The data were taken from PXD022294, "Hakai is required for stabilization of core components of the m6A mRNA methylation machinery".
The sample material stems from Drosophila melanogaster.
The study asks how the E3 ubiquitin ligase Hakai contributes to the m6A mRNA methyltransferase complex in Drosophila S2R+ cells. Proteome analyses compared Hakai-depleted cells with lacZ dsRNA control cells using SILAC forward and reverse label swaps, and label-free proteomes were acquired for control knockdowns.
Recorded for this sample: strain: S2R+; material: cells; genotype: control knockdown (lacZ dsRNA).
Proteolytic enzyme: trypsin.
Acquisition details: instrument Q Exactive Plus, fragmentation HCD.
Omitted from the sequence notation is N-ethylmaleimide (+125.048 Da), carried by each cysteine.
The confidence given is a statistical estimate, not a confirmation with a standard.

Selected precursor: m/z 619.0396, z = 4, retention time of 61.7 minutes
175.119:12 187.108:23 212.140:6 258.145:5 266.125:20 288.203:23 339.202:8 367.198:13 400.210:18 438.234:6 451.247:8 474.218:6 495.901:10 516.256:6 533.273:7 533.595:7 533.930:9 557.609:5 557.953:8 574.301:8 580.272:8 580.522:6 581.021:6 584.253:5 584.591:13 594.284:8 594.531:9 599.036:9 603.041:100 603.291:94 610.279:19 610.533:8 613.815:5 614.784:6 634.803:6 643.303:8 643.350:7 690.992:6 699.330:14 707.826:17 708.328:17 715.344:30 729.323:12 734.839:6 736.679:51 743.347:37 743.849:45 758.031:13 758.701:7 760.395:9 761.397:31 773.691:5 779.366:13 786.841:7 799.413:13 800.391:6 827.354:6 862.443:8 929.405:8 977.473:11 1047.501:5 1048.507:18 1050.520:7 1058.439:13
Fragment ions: {"y1+": 175.12, "y2+": 288.20, "y7++": 451.25, "y11++": 643.35, "y14+++": 557.95, "y17+++": 690.99, "y18+++": 736.68, "y19+++": 779.37, "b2+": 266.13, "b13++": 786.84, "b18+++": 729.32, "parent-CH4SO++++": 603.04, "parent-NH3++++": 614.78, "parent-CH4SO++++ iso1": 603.29}
Best candidate: HQHM[Oxidation]HDRDDLAAEQAERELR (prob. 0.90)
Mods: oxidation on M4
Formula: C99H157N37O36S
Precursor mass error: -0.8 ppm
Backbone bonds with an ion: 8 of 19
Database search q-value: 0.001
Neutral mass: 2472.129 Da
Order not fixed by the main ion series: M4-D6, R7-D9, L10-E13, Q14-E18